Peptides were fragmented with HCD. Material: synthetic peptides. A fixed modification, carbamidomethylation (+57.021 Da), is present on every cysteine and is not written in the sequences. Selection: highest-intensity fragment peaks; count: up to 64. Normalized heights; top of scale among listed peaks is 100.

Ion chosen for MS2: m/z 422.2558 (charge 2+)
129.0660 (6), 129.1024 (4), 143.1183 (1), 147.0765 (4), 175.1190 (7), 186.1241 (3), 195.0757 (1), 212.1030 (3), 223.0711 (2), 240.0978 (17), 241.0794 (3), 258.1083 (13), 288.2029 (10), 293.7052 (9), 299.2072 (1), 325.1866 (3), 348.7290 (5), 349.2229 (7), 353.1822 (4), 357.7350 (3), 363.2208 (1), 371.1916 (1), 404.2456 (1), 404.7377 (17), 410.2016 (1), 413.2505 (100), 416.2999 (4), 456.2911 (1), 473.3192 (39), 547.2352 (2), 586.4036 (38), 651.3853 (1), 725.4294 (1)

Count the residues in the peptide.
Residues: 7.

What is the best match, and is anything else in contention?
EQLGKIR (confidence 99%)

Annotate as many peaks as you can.
175.1190 y1, 186.1241 int GK, 240.0978 b2-H2O, 241.0794 b2-NH3, 258.1083 b2, 288.2029 y2, 293.7052 y5²⁺, 299.2072 int LGK, 349.2229 y6-NH3²⁺, 353.1822 b3-H2O, 357.7350 y6²⁺, 371.1916 b3, 410.2016 b4-H2O, 413.2505 parent-H2O²⁺, 416.2999 y3, 456.2911 y4-NH3, 473.3192 y4, 586.4036 y5, 651.3853 b6-H2O